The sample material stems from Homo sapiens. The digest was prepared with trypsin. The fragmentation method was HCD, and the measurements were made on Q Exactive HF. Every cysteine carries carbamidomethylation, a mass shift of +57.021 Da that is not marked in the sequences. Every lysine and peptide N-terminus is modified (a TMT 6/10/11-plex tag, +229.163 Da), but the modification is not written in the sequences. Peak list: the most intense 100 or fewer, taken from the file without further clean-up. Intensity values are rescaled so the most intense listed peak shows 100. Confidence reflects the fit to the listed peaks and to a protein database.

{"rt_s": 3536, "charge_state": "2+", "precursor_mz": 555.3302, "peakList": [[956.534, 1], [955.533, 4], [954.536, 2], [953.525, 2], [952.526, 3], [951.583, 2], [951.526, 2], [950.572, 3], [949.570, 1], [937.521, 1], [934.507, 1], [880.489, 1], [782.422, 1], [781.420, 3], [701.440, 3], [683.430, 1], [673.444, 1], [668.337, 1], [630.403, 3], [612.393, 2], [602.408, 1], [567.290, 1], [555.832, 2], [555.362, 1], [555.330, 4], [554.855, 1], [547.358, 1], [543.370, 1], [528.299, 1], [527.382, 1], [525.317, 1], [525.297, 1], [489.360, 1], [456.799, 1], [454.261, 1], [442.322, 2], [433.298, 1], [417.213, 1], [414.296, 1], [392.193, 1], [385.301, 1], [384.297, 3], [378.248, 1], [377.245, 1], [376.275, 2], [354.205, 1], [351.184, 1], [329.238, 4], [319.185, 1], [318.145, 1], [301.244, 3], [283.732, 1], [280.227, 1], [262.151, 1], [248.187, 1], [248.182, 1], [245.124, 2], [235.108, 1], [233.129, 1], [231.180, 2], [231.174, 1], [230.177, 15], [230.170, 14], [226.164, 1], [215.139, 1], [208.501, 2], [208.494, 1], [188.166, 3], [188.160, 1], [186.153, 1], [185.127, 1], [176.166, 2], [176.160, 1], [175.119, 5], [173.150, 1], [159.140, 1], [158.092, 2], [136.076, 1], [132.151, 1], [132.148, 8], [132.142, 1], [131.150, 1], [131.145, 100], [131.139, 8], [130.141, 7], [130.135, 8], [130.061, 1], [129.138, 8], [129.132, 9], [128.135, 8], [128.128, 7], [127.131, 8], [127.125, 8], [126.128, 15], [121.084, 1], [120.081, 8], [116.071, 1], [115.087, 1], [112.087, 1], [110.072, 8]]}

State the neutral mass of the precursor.
The neutral mass is 1108.646 Da, from (m/z − 1.00728) × 2.

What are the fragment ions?
175.119 y1 +R, 262.151 y2 +S, 567.290 y5 +SAF, 668.337 y6 +T, 781.420 y7 +L, 329.238 b1 +V, 442.322 b2 +L, 543.370 b3 +T, 630.403 b4 +S, 701.440 b5 +A, 158.092 y1-NH3, 245.124 y2-NH3, 392.193 y3-NH3, 612.393 b4-H2O, 683.430 b5-H2O, 301.244 a1, 602.408 a4, 673.444 a5, 555.330 p++, 112.087 immonium R-NH3, 120.081 immonium F, 230.170 tag ion, 126.128 reporter ion, 127.125 reporter ion, 127.131 reporter ion, 128.128 reporter ion, 128.135 reporter ion, 129.132 reporter ion, 129.138 reporter ion, 130.135 reporter ion, 130.141 reporter ion, 131.139 reporter ion, 131.145 reporter ion, 131.150 reporter ion, 121.084 immonium F isotope, 132.142 reporter ion isotope, 132.148 reporter ion isotope, 231.174 tag ion isotope, 555.832 p++ isotope, 782.422 y7 isotope

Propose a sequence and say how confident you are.
VLTSAFSR, probability 0.99